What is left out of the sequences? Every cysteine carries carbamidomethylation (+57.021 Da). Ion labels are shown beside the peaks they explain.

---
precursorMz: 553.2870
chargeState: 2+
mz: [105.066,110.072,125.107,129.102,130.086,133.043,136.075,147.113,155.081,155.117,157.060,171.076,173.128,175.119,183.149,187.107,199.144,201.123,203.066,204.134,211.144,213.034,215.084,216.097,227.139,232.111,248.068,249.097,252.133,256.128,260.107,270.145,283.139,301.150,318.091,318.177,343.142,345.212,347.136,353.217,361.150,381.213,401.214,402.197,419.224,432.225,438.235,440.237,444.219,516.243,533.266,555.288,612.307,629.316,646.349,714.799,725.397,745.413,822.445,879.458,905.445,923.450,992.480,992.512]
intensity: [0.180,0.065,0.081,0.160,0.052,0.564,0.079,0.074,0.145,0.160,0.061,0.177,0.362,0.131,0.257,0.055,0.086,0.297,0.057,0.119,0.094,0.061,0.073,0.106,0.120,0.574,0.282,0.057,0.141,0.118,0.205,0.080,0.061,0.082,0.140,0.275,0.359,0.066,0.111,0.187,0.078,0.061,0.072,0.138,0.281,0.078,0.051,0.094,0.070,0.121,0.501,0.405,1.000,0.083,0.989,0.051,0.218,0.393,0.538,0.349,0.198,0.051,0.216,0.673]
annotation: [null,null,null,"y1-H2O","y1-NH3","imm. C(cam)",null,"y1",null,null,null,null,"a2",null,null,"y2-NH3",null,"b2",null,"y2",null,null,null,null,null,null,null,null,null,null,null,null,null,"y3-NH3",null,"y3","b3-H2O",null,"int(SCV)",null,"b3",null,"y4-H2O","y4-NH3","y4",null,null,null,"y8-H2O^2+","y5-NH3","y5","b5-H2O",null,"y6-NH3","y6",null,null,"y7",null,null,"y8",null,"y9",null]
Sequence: LSCVLNTNGK
Estimated probability: 0.99
Modifications: only the fixed ones; Molecular formula: C45H80N14O16S; Precursor mass error: -0.3 ppm; Intensity explained: 46%; Bonds covered: 9 of 9; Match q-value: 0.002; Observed mass: 1104.559 Da; Residues the ladder does not order: none

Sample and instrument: For digestion, trypsin was used. Instrument: Q Exactive. Fragment m/z values are singly charged equivalents where a charge could be assigned, and as recorded otherwise.